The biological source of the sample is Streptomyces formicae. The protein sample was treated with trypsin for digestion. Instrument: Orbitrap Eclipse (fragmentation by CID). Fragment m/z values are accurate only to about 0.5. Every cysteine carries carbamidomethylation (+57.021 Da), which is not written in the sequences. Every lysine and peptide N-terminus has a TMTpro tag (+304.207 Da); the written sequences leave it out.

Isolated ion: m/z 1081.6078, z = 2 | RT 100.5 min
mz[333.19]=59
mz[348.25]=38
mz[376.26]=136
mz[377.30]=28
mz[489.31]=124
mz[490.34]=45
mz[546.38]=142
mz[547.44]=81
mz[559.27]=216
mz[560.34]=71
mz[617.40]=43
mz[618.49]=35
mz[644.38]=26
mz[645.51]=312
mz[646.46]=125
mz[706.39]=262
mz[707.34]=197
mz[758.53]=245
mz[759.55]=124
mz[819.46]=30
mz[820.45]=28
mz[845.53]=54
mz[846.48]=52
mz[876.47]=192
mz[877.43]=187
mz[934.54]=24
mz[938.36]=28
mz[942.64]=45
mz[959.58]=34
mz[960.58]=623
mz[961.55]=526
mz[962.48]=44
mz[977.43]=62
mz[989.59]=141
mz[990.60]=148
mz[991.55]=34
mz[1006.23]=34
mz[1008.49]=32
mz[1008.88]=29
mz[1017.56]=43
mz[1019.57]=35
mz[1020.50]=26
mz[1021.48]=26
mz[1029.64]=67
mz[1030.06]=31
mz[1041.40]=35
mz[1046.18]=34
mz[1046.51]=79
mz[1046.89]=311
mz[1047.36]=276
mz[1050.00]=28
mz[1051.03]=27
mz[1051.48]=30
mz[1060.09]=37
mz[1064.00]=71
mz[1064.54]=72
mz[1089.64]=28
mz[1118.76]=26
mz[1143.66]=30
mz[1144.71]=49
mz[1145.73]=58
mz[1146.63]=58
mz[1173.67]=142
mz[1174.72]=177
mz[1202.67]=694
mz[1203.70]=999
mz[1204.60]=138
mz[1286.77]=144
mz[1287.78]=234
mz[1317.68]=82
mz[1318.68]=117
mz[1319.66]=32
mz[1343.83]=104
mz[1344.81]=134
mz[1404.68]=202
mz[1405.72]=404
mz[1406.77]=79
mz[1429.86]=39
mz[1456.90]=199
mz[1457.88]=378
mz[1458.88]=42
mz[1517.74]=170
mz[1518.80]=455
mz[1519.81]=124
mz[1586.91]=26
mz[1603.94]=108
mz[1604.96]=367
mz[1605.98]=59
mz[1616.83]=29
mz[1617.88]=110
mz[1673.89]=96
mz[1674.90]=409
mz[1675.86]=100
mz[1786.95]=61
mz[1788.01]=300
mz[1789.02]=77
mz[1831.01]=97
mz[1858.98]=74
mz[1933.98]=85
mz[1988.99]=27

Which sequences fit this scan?
ALGVLSDGGVLGIFPEGTR [99%]

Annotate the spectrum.
| m/z | ion |
|---|---|
| 333.19 | y3 |
| 348.25 | a1 |
| 376.26 | b1 |
| 377.30 | b1 isotope |
| 489.31 | b2 |
| 490.34 | b2 isotope |
| 546.38 | b3 |
| 559.27 | y5 |
| 560.34 | y5 isotope |
| 617.40 | a4 |
| 645.51 | b4 |
| 646.46 | b4 isotope |
| 706.39 | y6 |
| 758.53 | b5 |
| 819.46 | y7 |
| 845.53 | b6 |
| 876.47 | y8 |
| 942.64 | b7-H2O |
| 960.58 | b7 |
| 989.59 | y9 |
| 1017.56 | b8 |
| 1173.67 | b10 |
| 1202.67 | y12 |
| 1286.77 | b11 |
| 1317.68 | y13 |
| 1343.83 | b12 |
| 1404.68 | y14 |
| 1456.90 | b13 |
| 1517.74 | y15 |
| 1586.91 | b14-NH3 |
| 1603.94 | b14 |
| 1616.83 | y16 |
| 1673.89 | y17 |
| 1786.95 | y18 |

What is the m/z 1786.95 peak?
m/z 1786.95 corresponds to y18, i.e. the last 18 residues (LGVLSDGGVLGIFPEGTR), charge 1+.

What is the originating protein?
1-acyl-sn-glycerol-3-phosphate acyltransferase (KY5_1656c, A0A291Q5F7), residues 112 to 130.